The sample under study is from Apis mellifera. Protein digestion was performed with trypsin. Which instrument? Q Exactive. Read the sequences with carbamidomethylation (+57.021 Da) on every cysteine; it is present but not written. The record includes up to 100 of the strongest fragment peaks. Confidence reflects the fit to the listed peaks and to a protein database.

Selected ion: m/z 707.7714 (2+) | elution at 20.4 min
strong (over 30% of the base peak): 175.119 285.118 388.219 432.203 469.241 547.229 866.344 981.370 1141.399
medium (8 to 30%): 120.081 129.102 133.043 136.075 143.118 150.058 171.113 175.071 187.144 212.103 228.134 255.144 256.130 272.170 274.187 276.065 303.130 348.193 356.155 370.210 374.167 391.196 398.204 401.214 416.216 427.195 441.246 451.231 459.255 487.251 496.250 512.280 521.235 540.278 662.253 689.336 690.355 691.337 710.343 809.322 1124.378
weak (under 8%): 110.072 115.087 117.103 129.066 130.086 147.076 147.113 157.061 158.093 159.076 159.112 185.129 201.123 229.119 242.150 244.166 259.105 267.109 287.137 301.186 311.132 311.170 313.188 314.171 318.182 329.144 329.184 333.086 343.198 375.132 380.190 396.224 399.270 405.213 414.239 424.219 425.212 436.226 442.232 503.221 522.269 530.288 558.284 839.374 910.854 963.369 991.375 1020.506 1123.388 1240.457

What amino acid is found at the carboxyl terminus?
R = arginine.

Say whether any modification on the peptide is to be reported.
None.

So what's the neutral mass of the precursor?
1413.528 Da, which is the difference m/z − 1.00728 multiplied by 2.

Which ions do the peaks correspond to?
- y1, 175.119
- y2, 272.170
- y3, 432.203
- y4, 547.229
- y5, 662.253
- y6, 809.322
- y7, 866.344
- y8, 981.370
- y9, 1141.399
- y10, 1240.457
- b2, 175.071
- y1-NH3, 158.093
- y2-NH3, 255.144
- y8-H2O, 963.369
- y9-H2O, 1123.388
- y9-NH3, 1124.378
- b2-H2O, 157.061
- b3-H2O, 256.130
- a2, 147.076
- int CD, 276.065
- int CDG, 333.086
- int VCD, 375.132
- imm(F), 120.081
- imm(C(cam)), 133.043

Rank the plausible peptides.
SSVCDGFDDCPR, 99%

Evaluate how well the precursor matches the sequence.
Theoretical m/z = 707.7717, thus error = -0.5 ppm.

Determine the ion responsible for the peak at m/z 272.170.
The ion at m/z 272.170 is y2, corresponding to the last 2 residues (PR), charge 1+.

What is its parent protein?
Basement membrane-specific heparan sulfate proteoglycan core protein isoform X5 (LOC409722, A0A7M7MME5), residues 648 to 659.